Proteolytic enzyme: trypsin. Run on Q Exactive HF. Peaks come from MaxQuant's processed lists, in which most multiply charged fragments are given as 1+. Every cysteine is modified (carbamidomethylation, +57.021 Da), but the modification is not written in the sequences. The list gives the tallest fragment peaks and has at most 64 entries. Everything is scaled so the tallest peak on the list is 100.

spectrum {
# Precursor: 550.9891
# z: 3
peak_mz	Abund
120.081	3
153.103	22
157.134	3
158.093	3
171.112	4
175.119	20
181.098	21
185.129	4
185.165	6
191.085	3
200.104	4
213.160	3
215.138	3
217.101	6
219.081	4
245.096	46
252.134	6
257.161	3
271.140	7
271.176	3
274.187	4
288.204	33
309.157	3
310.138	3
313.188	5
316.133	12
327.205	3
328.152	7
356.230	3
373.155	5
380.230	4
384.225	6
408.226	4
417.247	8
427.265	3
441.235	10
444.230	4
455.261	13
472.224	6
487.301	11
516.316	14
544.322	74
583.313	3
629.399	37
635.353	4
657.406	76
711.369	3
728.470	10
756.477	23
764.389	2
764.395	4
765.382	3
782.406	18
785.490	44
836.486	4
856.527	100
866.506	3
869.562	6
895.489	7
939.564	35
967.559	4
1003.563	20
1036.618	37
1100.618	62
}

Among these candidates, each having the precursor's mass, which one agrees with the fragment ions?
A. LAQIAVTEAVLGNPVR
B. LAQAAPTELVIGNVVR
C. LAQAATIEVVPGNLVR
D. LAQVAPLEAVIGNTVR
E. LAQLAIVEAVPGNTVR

Option B: LAQAAPTELVIGNVVR.

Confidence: 0.99
Interpreted peaks: 175.119 y1+; 274.187 y2+; 487.301 y4+; 544.322 y5+; 657.406 y6+; 756.477 y7+; 869.562 y8+; 185.129 b2+; 313.188 b3+; 384.225 b4+; 455.261 b5+; 782.406 b8+; 895.489 b9+; 158.093 y1-NH3+; 257.161 y2-NH3+; 356.230 y3-NH3+; 635.353 b7-H2O+; 764.395 b8-H2O+; 765.382 b8-NH3+; 157.134 a2+; 427.265 a5+; 271.140 internal AQA; 310.138 internal PTE-H2O; 328.152 internal PTE; 441.235 internal PTEL